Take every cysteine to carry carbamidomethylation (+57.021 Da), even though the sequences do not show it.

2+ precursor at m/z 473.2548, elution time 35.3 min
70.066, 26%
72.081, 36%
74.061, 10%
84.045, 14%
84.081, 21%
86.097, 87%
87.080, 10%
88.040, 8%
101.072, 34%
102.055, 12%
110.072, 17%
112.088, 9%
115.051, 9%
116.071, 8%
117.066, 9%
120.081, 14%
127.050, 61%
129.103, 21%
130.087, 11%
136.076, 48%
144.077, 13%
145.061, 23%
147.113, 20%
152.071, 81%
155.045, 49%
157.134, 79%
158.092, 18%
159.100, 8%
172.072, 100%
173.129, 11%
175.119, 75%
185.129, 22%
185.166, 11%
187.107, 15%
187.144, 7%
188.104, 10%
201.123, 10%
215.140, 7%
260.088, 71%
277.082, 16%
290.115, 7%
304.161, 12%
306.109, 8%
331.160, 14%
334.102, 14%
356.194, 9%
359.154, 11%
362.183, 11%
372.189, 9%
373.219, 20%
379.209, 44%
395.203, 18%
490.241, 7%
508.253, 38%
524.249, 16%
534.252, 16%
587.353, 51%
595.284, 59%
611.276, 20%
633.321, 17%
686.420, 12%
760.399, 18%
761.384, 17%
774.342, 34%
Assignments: 175.119 (y1+); 373.219 (y3+); 587.353 (y5+); 686.420 (y6+); 145.061 (b2+); 260.088 (b3+); 359.154 (b4+); 158.092 (y1-NH3+); 356.194 (y3-NH3+); 127.050 (b2-H2O+); 117.066 (a2+); 331.160 (a4+); 70.066 (imm P); 72.081 (imm V); 74.061 (imm T); 86.097 (imm L/I); 88.040 (imm D); 112.088 (imm R-NH3)
Candidates:
* SGDVITPTR	0.95
PTMs: none; Calculated monoisotopic mass: 944.4927 Da; Mass error: +2.5 ppm; Share of listed intensity explained: 34%; Backbone bonds with an ion: 5 of 8; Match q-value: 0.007; Protein: Probable amino acid transporter skat-1 (skat-1, P34479); Protein positions: 33-41; Organism: Caenorhabditis elegans; Observed mass: 944.495 Da; Order not fixed by the main ion series: S1-G2, I5-T6, P7-T8

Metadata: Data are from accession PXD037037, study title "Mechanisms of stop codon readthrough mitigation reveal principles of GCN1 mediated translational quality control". Species listed for the study: Caenorhabditis elegans and Homo sapiens. The peptides result from digestion with trypsin. These are HCD spectra acquired on Q Exactive HF.